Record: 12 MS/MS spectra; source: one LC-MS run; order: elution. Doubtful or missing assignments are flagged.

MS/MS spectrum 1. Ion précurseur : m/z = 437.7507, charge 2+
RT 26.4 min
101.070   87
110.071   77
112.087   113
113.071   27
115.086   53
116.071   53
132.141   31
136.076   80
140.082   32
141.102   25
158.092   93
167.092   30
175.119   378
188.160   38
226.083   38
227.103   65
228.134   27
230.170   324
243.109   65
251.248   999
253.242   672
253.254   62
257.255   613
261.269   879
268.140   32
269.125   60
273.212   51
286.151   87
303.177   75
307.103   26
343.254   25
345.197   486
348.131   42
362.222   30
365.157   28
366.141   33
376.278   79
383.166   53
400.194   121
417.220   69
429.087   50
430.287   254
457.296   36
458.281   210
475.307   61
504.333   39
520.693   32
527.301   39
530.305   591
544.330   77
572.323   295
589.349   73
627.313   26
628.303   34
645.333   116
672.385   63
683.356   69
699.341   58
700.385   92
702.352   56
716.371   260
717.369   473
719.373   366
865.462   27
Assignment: unidentified

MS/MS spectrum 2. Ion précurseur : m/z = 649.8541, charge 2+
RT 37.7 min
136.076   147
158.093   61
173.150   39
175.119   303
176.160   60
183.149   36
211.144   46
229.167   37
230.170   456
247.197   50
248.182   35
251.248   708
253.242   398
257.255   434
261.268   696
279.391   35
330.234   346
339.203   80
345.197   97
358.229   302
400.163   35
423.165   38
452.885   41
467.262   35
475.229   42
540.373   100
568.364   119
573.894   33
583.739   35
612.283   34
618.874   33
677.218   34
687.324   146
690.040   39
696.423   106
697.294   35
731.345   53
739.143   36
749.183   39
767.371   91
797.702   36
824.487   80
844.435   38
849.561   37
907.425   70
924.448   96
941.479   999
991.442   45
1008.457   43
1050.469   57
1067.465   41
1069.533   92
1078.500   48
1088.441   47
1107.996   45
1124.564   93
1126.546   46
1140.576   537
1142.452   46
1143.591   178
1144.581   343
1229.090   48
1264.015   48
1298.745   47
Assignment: (tmt)-QPLQQGQDR
Estimated probability: 80%
Also possible: another sequence or form (20%)
Marked peaks:
136.076   147 [?]
158.093   61 [y1-17]
173.150   39 [?]
175.119   303 [y1]
176.160   60 [?]
183.149   36 [?]
211.144   46 [?]
229.167   37 [?]
230.170   456 [intact tag]
247.197   50 [?]
248.182   35 [?]
251.248   708 [?]
253.242   398 [?]
257.255   434 [?]
261.268   696 [?]
279.391   35 [?]
330.234   346 [a1]
339.203   80 [int PLQ]
345.197   97 [?]
358.229   302 [b1]
400.163   35 [?]
423.165   38 [?]
452.885   41 [?]
467.262   35 [int PLQQ]
475.229   42 [y4]
540.373   100 [a3]
568.364   119 [b3]
573.894   33 [?]
583.739   35 [?]
612.283   34 [?]
618.874   33 [?]
677.218   34 [?]
687.324   146 [?]
690.040   39 [?]
696.423   106 [b4]
697.294   35 [?]
731.345   53 [y6]
739.143   36 [?]
749.183   39 [?]
767.371   91 [?]
797.702   36 [?]
824.487   80 [b5]
844.435   38 [y7]
849.561   37 [?]
907.425   70 [?]
924.448   96 [y8-17]
941.479   999 [y8]
991.442   45 [?]
1008.457   43 [?]
1050.469   57 [?]
1067.465   41 [?]
1069.533   92 [?]
1078.500   48 [?]
1088.441   47 [?]
1107.996   45 [?]
1124.564   93 [?]
1126.546   46 [?]
1140.576   537 [?]
1142.452   46 [?]
1143.591   178 [?]
1144.581   343 [?]
1229.090   48 [?]
1264.015   48 [?]
1298.745   47 [?]

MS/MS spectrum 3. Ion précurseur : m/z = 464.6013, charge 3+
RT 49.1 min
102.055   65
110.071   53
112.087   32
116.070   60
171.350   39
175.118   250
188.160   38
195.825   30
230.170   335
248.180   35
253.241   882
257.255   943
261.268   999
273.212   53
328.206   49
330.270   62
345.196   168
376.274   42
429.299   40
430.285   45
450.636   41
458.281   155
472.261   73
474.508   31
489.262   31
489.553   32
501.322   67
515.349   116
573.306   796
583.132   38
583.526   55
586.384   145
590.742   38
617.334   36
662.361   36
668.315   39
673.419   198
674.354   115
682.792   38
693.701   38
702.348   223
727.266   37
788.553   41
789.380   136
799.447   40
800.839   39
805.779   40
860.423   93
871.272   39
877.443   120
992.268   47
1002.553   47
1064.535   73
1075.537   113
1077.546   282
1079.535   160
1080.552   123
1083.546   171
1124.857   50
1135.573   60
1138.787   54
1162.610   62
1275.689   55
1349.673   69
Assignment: (tmt)-DLDESAK(tmt)R
Estimated probability: 90%
Bond coverage: 7 of 7
Order not fixed by the main ion series: none
Marked peaks:
102.055   65 [imm(E)]
110.071   53 [?]
112.087   32 [imm(R-17)]
116.070   60 [?]
171.350   39 [?]
175.118   250 [y1]
188.160   38 [?]
195.825   30 [?]
230.170   335 [intact tag]
248.180   35 [?]
253.241   882 [?]
257.255   943 [?]
261.268   999 [?]
273.212   53 [?]
328.206   49 [?]
330.270   62 [?]
345.196   168 [b1]
376.274   42 [?]
429.299   40 [?]
430.285   45 [a2]
450.636   41 [?]
458.281   155 [b2]
472.261   73 [?]
474.508   31 [?]
489.262   31 [?]
489.553   32 [?]
501.322   67 [?]
515.349   116 [y2-17]
573.306   796 [b3]
583.132   38 [?]
583.526   55 [?]
586.384   145 [y3-17]
590.742   38 [?]
617.334   36 [?]
662.361   36 [?]
668.315   39 [?]
673.419   198 [y4-17]
674.354   115 [a4]
682.792   38 [?]
693.701   38 [?]
702.348   223 [b4]
727.266   37 [?]
788.553   41 [?]
789.380   136 [b5]
799.447   40 [?]
800.839   39 [?]
805.779   40 [?]
860.423   93 [b6]
871.272   39 [?]
877.443   120 [?]
992.268   47 [?]
1002.553   47 [?]
1064.535   73 [?]
1075.537   113 [?]
1077.546   282 [?]
1079.535   160 [?]
1080.552   123 [?]
1083.546   171 [?]
1124.857   50 [?]
1135.573   60 [?]
1138.787   54 [?]
1162.610   62 [?]
1275.689   55 [?]
1349.673   69 [?]

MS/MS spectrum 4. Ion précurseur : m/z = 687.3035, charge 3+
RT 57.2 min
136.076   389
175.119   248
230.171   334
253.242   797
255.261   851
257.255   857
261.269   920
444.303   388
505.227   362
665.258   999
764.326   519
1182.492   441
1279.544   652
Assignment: (tmt)-C(cam)DC(cam)VPGYTGESC(cam)NRR
Estimated probability: 90%
Bond coverage: 4 of 14
Order not fixed by the main ion series: C1-D2, P5-R14
Marked peaks:
136.076   389 [imm(Y)]
175.119   248 [y1]
230.171   334 [intact tag]
253.242   797 [?]
255.261   851 [?]
257.255   857 [?]
261.269   920 [?]
444.303   388 [?]
505.227   362 [b2]
665.258   999 [b3]
764.326   519 [b4]
1182.492   441 [?]
1279.544   652 [y11-17]

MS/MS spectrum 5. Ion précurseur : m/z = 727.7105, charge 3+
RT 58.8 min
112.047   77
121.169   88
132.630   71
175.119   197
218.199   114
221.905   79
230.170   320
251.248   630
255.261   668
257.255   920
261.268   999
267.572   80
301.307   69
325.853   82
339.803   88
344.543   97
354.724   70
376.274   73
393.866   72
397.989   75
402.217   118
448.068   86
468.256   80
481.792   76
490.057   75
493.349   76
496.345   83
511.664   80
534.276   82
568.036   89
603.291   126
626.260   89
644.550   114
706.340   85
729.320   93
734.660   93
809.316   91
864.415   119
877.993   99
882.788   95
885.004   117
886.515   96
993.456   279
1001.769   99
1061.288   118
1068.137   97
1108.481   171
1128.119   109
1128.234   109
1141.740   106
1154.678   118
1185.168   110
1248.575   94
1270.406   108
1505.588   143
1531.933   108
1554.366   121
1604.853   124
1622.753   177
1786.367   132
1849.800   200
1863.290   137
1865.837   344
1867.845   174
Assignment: (tmt)-GDNSIK(tmt)DESASGSVSNR
Estimated probability: 90%
Bond coverage: 7 of 16
Order not fixed by the main ion series: G1-D2, N3-S4, I5-K6, S9-A10, S11-N16
Marked peaks:
112.047   77 [?]
121.169   88 [?]
132.630   71 [?]
175.119   197 [y1]
218.199   114 [?]
221.905   79 [?]
230.170   320 [intact tag]
251.248   630 [?]
255.261   668 [?]
257.255   920 [?]
261.268   999 [?]
267.572   80 [?]
301.307   69 [?]
325.853   82 [?]
339.803   88 [?]
344.543   97 [?]
354.724   70 [?]
376.274   73 [?]
393.866   72 [?]
397.989   75 [?]
402.217   118 [b2]
448.068   86 [?]
468.256   80 [?]
481.792   76 [?]
490.057   75 [?]
493.349   76 [?]
496.345   83 [?]
511.664   80 [?]
534.276   82 [?]
568.036   89 [?]
603.291   126 [b4]
626.260   89 [?]
644.550   114 [?]
706.340   85 [y7]
729.320   93 [?]
734.660   93 [?]
809.316   91 [?]
864.415   119 [y9]
877.993   99 [?]
882.788   95 [?]
885.004   117 [?]
886.515   96 [?]
993.456   279 [y10]
1001.769   99 [?]
1061.288   118 [?]
1068.137   97 [?]
1108.481   171 [y11]
1128.119   109 [?]
1128.234   109 [?]
1141.740   106 [?]
1154.678   118 [?]
1185.168   110 [?]
1248.575   94 [?]
1270.406   108 [?]
1505.588   143 [?]
1531.933   108 [?]
1554.366   121 [?]
1604.853   124 [?]
1622.753   177 [?]
1786.367   132 [?]
1849.800   200 [?]
1863.290   137 [?]
1865.837   344 [?]
1867.845   174 [?]

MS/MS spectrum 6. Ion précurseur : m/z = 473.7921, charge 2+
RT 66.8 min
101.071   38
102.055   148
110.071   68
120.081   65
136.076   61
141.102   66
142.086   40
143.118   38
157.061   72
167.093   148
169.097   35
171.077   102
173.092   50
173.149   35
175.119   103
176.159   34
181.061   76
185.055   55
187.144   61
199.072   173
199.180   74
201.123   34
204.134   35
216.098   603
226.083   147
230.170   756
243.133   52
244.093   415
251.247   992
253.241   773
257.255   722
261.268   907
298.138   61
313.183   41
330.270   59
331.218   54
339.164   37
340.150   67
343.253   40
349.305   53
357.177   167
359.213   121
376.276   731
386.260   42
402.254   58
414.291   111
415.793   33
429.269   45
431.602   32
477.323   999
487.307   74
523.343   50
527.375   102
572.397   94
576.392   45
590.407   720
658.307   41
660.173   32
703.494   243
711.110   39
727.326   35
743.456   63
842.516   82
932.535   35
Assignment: (ac)-GSGLLTK(tmt)
Estimated probability: 60%
Also possible: another sequence or form (40%)
Marked peaks:
101.071   38 [?]
102.055   148 [?]
110.071   68 [?]
120.081   65 [?]
136.076   61 [?]
141.102   66 [?]
142.086   40 [?]
143.118   38 [?]
157.061   72 [?]
167.093   148 [?]
169.097   35 [?]
171.077   102 [?]
173.092   50 [?]
173.149   35 [?]
175.119   103 [?]
176.159   34 [?]
181.061   76 [?]
185.055   55 [?]
187.144   61 [?]
199.072   173 [?]
199.180   74 [?]
201.123   34 [?]
204.134   35 [?]
216.098   603 [a3]
226.083   147 [b3-18]
230.170   756 [intact tag]
243.133   52 [?]
244.093   415 [b3]
251.247   992 [?]
253.241   773 [?]
257.255   722 [?]
261.268   907 [?]
298.138   61 [?]
313.183   41 [?]
330.270   59 [?]
331.218   54 [?]
339.164   37 [b4-18]
340.150   67 [?]
343.253   40 [?]
349.305   53 [?]
357.177   167 [b4]
359.213   121 [?]
376.276   731 [y1]
386.260   42 [?]
402.254   58 [?]
414.291   111 [?]
415.793   33 [?]
429.269   45 [?]
431.602   32 [?]
477.323   999 [y2]
487.307   74 [?]
523.343   50 [?]
527.375   102 [?]
572.397   94 [y3-18]
576.392   45 [?]
590.407   720 [y3]
658.307   41 [?]
660.173   32 [?]
703.494   243 [y4]
711.110   39 [?]
727.326   35 [?]
743.456   63 [?]
842.516   82 [?]
932.535   35 [?]

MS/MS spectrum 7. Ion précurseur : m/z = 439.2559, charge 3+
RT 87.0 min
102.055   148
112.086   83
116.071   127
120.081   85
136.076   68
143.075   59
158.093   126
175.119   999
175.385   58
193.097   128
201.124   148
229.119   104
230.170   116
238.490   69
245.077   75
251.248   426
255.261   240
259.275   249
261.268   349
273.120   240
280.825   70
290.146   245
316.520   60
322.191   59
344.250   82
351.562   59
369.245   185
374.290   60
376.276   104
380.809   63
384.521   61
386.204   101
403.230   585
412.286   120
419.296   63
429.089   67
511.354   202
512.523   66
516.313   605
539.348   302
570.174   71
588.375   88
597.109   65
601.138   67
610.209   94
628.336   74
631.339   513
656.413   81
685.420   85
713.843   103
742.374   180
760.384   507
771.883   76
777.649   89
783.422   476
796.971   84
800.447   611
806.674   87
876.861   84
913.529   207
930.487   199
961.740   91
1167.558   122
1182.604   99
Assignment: (tmt)-RAVEDLIDR
Estimated probability: 99%
Bond coverage: 7 of 8
Order not fixed by the main ion series: A2-V3
Marked peaks:
102.055   148 [imm(E)]
112.086   83 [imm(R-17)]
116.071   127 [?]
120.081   85 [?]
136.076   68 [?]
143.075   59 [?]
158.093   126 [y1-17]
175.119   999 [y1]
175.385   58 [?]
193.097   128 [?]
201.124   148 [int VE-28]
229.119   104 [int VE]
230.170   116 [intact tag]
238.490   69 [?]
245.077   75 [int ED]
251.248   426 [?]
255.261   240 [?]
259.275   249 [?]
261.268   349 [?]
273.120   240 [y2-17]
280.825   70 [?]
290.146   245 [y2]
316.520   60 [?]
322.191   59 [?]
344.250   82 [?]
351.562   59 [?]
369.245   185 [?]
374.290   60 [?]
376.276   104 [?]
380.809   63 [?]
384.521   61 [?]
386.204   101 [y3-17]
403.230   585 [y3]
412.286   120 [?]
419.296   63 [?]
429.089   67 [?]
511.354   202 [?]
512.523   66 [?]
516.313   605 [y4]
539.348   302 [b3-17]
570.174   71 [?]
588.375   88 [?]
597.109   65 [?]
601.138   67 [?]
610.209   94 [?]
628.336   74 [?]
631.339   513 [y5]
656.413   81 [?]
685.420   85 [b4]
713.843   103 [?]
742.374   180 [y6-18]
760.384   507 [y6]
771.883   76 [?]
777.649   89 [?]
783.422   476 [b5-17]
796.971   84 [?]
800.447   611 [b5]
806.674   87 [?]
876.861   84 [?]
913.529   207 [b6]
930.487   199 [y8]
961.740   91 [?]
1167.558   122 [?]
1182.604   99 [?]

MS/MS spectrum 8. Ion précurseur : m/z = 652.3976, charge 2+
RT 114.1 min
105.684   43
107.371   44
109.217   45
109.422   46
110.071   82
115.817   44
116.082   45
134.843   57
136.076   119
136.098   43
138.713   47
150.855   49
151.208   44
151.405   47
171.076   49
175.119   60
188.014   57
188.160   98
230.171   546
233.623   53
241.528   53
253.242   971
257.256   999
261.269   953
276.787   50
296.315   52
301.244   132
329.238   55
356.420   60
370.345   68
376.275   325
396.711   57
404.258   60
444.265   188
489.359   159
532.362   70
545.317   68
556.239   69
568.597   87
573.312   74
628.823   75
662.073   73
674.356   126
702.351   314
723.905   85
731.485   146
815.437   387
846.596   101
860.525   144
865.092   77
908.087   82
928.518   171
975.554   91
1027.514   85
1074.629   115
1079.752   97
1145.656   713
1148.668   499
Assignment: (tmt)-VDEELIK(tmt)
Estimated probability: 80%
Also possible: (tmt)-VDEEILK(tmt) (5%); another sequence or form (15%)
Marked peaks for the first candidate:
105.684   43 [?]
107.371   44 [?]
109.217   45 [?]
109.422   46 [?]
110.071   82 [?]
115.817   44 [?]
116.082   45 [?]
134.843   57 [?]
136.076   119 [?]
136.098   43 [?]
138.713   47 [?]
150.855   49 [?]
151.208   44 [?]
151.405   47 [?]
171.076   49 [?]
175.119   60 [?]
188.014   57 [?]
188.160   98 [?]
230.171   546 [intact tag]
233.623   53 [?]
241.528   53 [?]
253.242   971 [?]
257.256   999 [?]
261.269   953 [?]
276.787   50 [?]
296.315   52 [?]
301.244   132 [a1]
329.238   55 [b1]
356.420   60 [?]
370.345   68 [?]
376.275   325 [y1]
396.711   57 [?]
404.258   60 [?]
444.265   188 [b2]
489.359   159 [y2]
532.362   70 [?]
545.317   68 [a3]
556.239   69 [?]
568.597   87 [?]
573.312   74 [b3]
628.823   75 [?]
662.073   73 [?]
674.356   126 [a4]
702.351   314 [b4]
723.905   85 [?]
731.485   146 [y4]
815.437   387 [b5]
846.596   101 [?]
860.525   144 [y5]
865.092   77 [?]
908.087   82 [?]
928.518   171 [b6]
975.554   91 [y6]
1027.514   85 [?]
1074.629   115 [?]
1079.752   97 [?]
1145.656   713 [?]
1148.668   499 [?]

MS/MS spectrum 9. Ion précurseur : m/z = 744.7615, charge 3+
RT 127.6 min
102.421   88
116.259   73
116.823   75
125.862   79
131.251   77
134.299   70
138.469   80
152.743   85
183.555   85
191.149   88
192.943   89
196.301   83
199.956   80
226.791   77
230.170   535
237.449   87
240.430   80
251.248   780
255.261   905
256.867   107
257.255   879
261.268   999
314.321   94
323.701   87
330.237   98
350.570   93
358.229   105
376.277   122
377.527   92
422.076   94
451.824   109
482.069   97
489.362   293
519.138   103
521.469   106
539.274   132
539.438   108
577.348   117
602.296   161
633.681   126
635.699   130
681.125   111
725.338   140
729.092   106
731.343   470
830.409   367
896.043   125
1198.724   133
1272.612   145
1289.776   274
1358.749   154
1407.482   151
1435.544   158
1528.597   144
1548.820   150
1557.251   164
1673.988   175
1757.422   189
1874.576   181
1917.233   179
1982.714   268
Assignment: (tmt)-QEDEVIEEANK(tmt)LK(tmt)
Estimated probability: 98%
Bond coverage: 8 of 12
Order not fixed by the main ion series: E2-D3, E7-A9, N10-K11
Marked peaks:
102.421   88 [?]
116.259   73 [?]
116.823   75 [?]
125.862   79 [?]
131.251   77 [?]
134.299   70 [?]
138.469   80 [?]
152.743   85 [?]
183.555   85 [?]
191.149   88 [?]
192.943   89 [?]
196.301   83 [?]
199.956   80 [?]
226.791   77 [?]
230.170   535 [intact tag]
237.449   87 [?]
240.430   80 [?]
251.248   780 [?]
255.261   905 [?]
256.867   107 [?]
257.255   879 [?]
261.268   999 [?]
314.321   94 [?]
323.701   87 [?]
330.237   98 [a1]
350.570   93 [?]
358.229   105 [b1]
376.277   122 [y1]
377.527   92 [?]
422.076   94 [?]
451.824   109 [?]
482.069   97 [?]
489.362   293 [y2]
519.138   103 [?]
521.469   106 [?]
539.274   132 [?]
539.438   108 [?]
577.348   117 [?]
602.296   161 [b3]
633.681   126 [?]
635.699   130 [?]
681.125   111 [?]
725.338   140 [?]
729.092   106 [?]
731.343   470 [b4]
830.409   367 [b5]
896.043   125 [?]
1198.724   133 [?]
1272.612   145 [b9]
1289.776   274 [y7]
1358.749   154 [?]
1407.482   151 [?]
1435.544   158 [?]
1528.597   144 [?]
1548.820   150 [?]
1557.251   164 [?]
1673.988   175 [?]
1757.422   189 [?]
1874.576   181 [?]
1917.233   179 [?]
1982.714   268 [?]

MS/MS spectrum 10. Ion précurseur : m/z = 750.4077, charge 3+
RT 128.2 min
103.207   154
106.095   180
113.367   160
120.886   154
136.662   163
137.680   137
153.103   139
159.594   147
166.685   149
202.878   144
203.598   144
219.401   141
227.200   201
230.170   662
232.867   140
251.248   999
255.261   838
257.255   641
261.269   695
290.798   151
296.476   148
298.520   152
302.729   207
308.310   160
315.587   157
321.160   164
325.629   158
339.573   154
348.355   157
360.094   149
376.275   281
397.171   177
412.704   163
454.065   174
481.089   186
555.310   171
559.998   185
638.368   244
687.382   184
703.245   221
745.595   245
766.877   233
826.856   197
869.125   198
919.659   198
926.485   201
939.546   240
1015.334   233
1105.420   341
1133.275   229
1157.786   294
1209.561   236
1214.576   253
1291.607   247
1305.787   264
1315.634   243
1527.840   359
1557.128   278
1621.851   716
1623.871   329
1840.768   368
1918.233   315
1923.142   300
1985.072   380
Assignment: not identified

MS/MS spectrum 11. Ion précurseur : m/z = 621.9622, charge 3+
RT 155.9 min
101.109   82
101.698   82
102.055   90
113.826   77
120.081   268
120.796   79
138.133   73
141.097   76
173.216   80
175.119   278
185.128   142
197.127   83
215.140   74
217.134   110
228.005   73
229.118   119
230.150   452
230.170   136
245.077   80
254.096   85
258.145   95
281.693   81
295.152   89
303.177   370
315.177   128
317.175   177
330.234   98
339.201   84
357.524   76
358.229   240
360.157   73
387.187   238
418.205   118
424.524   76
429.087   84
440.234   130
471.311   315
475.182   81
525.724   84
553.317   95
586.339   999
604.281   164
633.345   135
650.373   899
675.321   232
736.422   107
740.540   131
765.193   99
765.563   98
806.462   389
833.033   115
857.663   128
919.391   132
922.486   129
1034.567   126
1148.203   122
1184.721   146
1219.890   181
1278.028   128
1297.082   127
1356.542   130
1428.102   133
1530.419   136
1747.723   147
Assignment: (tmt)-QIDPFDDEAWDQR
Estimated probability: 99%
Bond coverage: 9 of 12
Order not fixed by the main ion series: P4-D6, D7-E8
Marked peaks:
101.109   82 [?]
101.698   82 [?]
102.055   90 [imm(E)]
113.826   77 [?]
120.081   268 [imm(F)]
120.796   79 [?]
138.133   73 [?]
141.097   76 [?]
173.216   80 [?]
175.119   278 [y1]
185.128   142 [?]
197.127   83 [?]
215.140   74 [?]
217.134   110 [?]
228.005   73 [?]
229.118   119 [?]
230.150   452 [?]
230.170   136 [intact tag]
245.077   80 [?]
254.096   85 [?]
258.145   95 [?]
281.693   81 [?]
295.152   89 [?]
303.177   370 [y2]
315.177   128 [?]
317.175   177 [?]
330.234   98 [a1]
339.201   84 [?]
357.524   76 [?]
358.229   240 [b1]
360.157   73 [int DPF]
387.187   238 [?]
418.205   118 [y3]
424.524   76 [?]
429.087   84 [?]
440.234   130 [?]
471.311   315 [b2]
475.182   81 [int DPFD]
525.724   84 [?]
553.317   95 [?]
586.339   999 [b3]
604.281   164 [y4]
633.345   135 [?]
650.373   899 [?]
675.321   232 [y5]
736.422   107 [?]
740.540   131 [?]
765.193   99 [?]
765.563   98 [?]
806.462   389 [?]
833.033   115 [?]
857.663   128 [?]
919.391   132 [y7]
922.486   129 [?]
1034.567   126 [?]
1148.203   122 [?]
1184.721   146 [?]
1219.890   181 [?]
1278.028   128 [?]
1297.082   127 [?]
1356.542   130 [?]
1428.102   133 [?]
1530.419   136 [?]
1747.723   147 [?]

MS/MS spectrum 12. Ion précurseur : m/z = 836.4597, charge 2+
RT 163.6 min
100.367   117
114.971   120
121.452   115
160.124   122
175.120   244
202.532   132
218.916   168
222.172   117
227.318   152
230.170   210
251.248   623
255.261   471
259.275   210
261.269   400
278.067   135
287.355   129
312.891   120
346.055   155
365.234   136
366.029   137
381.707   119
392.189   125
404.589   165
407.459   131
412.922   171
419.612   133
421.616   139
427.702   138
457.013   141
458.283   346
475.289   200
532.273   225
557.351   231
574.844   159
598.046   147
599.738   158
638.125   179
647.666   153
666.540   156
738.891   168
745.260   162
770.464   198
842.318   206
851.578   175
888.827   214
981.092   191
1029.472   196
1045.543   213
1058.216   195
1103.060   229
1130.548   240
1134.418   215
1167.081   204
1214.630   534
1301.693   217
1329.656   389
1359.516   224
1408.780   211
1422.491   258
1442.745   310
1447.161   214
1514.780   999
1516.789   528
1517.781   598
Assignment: (tmt)-LDVVNLQEELDR
Estimated probability: 90%
Bond coverage: 6 of 11
Order not fixed by the main ion series: V4-N5, L6-E8, E9-D11
Marked peaks:
100.367   117 [?]
114.971   120 [?]
121.452   115 [?]
160.124   122 [?]
175.120   244 [y1]
202.532   132 [?]
218.916   168 [?]
222.172   117 [?]
227.318   152 [?]
230.170   210 [intact tag]
251.248   623 [?]
255.261   471 [?]
259.275   210 [?]
261.269   400 [?]
278.067   135 [?]
287.355   129 [?]
312.891   120 [?]
346.055   155 [?]
365.234   136 [?]
366.029   137 [?]
381.707   119 [?]
392.189   125 [?]
404.589   165 [?]
407.459   131 [?]
412.922   171 [?]
419.612   133 [?]
421.616   139 [?]
427.702   138 [?]
457.013   141 [?]
458.283   346 [b2]
475.289   200 [?]
532.273   225 [y4]
557.351   231 [b3]
574.844   159 [?]
598.046   147 [?]
599.738   158 [?]
638.125   179 [?]
647.666   153 [?]
666.540   156 [?]
738.891   168 [?]
745.260   162 [?]
770.464   198 [b5]
842.318   206 [?]
851.578   175 [?]
888.827   214 [?]
981.092   191 [?]
1029.472   196 [?]
1045.543   213 [?]
1058.216   195 [?]
1103.060   229 [?]
1130.548   240 [?]
1134.418   215 [?]
1167.081   204 [?]
1214.630   534 [y10]
1301.693   217 [?]
1329.656   389 [y11]
1359.516   224 [?]
1408.780   211 [?]
1422.491   258 [?]
1442.745   310 [?]
1447.161   214 [?]
1514.780   999 [?]
1516.789   528 [?]
1517.781   598 [?]

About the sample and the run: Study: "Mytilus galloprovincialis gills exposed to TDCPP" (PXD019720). Taxonomy: Mytilus galloprovincialis. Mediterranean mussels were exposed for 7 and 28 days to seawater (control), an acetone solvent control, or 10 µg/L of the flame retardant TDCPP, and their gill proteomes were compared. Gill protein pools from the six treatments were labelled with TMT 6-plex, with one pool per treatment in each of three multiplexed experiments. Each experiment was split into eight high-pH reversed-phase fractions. The protease here was trypsin. Acquisition instrument: LTQ Orbitrap Elite.